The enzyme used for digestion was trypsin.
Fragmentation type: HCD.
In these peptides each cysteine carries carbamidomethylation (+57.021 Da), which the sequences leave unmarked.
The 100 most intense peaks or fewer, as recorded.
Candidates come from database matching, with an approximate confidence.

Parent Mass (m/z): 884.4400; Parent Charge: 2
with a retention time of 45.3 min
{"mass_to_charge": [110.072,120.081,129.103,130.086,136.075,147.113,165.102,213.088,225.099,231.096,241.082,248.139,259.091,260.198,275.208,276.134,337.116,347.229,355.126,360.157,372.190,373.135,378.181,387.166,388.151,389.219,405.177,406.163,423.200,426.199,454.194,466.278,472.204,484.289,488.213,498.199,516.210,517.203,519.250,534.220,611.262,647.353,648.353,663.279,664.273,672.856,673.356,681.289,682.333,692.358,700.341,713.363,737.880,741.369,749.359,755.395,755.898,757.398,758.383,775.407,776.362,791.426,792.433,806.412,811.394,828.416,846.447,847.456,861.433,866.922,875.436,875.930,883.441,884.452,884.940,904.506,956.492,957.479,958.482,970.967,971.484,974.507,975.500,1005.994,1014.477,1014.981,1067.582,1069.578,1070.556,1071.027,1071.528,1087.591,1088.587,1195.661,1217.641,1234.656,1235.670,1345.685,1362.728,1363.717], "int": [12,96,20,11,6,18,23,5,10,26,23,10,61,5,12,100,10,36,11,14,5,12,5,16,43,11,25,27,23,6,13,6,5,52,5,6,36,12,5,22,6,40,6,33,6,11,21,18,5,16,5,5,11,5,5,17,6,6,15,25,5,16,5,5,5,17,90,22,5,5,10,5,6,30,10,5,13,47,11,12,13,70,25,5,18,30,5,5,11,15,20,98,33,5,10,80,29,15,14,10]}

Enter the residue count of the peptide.
Residue count: 14.

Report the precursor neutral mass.
The calculation (m/z − 1.00728) × 2 returns 1766.865 Da.

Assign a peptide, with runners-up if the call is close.
EEFQFLQAQYHSLK [very high]

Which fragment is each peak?
147.11 y1 | 260.20 y2 | 347.23 y3 | 484.29 y4 | 647.35 y5 | 775.41 y6 | 846.45 y7 | 974.51 y8 | 1087.59 y9 | 1234.66 y10 | 1362.73 y11 | 755.40 y12^2+ | 259.09 b2 | 406.16 b3 | 534.22 b4 | 681.29 b5 | 811.39 b13^2+ | 129.10 y1-H2O | 130.09 y1-NH3 | 466.28 y4-H2O | 757.40 y6-H2O | 758.38 y6-NH3 | 956.49 y8-H2O | 957.48 y8-NH3 | 1069.58 y9-H2O | 1070.56 y9-NH3 | 1217.64 y10-NH3 | 1345.69 y11-NH3 | 672.86 y11-H2O^2+ | 673.36 y11-NH3^2+ | 241.08 b2-H2O | 388.15 b3-H2O | 516.21 b4-H2O | 663.28 b5-H2O | 776.36 b6-H2O | 231.10 a2 | 875.44 precursor-H2O^2+ | 225.10 int. HS | 248.14 int. FQ-CO | 276.13 int. FQ | 387.17 int. EFQ-H2O | 389.22 int. QFL | 405.18 int. EFQ | 423.20 int. FQF | 110.07 immonium H | 120.08 immonium F | 136.08 immonium Y | 648.35 y5 isotope | 755.90 y12^2+ isotope | 847.46 y7 isotope | 875.93 precursor-H2O^2+ isotope | 958.48 y8-NH3 isotope | 1088.59 y9 isotope | 1235.67 y10 isotope

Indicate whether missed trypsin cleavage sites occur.
Missed cleavages: none.

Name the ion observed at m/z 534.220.
That's b4 at m/z 534.220, in other words the first 4 residues (EEFQ), charge 1+.

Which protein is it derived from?
Transducin-like enhancer protein 1 (TLE1, Q04724), residues 31 to 44; the same sequence is also encoded elsewhere (other genes: 2).